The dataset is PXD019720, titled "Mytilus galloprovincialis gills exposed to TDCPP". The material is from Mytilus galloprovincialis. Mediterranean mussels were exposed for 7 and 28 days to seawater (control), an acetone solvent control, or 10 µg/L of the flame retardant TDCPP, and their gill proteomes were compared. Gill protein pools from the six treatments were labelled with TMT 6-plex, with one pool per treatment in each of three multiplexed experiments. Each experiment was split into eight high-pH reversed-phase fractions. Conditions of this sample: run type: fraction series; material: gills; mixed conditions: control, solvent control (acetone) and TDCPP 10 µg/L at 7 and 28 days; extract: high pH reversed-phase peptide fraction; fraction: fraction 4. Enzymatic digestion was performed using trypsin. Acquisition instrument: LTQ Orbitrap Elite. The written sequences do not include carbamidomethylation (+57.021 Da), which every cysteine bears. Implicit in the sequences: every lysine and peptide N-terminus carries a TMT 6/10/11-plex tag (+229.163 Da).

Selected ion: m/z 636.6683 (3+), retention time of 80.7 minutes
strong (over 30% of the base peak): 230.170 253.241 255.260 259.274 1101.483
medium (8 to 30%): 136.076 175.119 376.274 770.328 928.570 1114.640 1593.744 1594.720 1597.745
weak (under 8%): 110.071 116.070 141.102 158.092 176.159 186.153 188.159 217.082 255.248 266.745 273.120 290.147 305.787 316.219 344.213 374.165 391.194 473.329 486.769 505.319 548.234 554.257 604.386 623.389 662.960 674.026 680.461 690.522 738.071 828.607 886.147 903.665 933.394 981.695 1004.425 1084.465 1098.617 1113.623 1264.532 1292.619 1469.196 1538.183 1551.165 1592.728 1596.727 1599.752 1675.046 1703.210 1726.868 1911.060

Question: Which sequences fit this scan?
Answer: GKYPAYSEYTDR, 0.99

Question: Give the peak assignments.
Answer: imm(Y) = 136.076; y1-NH3+ = 158.092; y1+ = 175.119; intact tag = 230.170; y2-NH3+ = 273.120; y2+ = 290.147; y3-NH3+ = 374.165; y3+ = 391.194; y4+ = 554.257; y6+ = 770.328; y7+ = 933.394; y8+ = 1004.425; y9-NH3+ = 1084.465; y9+ = 1101.483; y10+ = 1264.532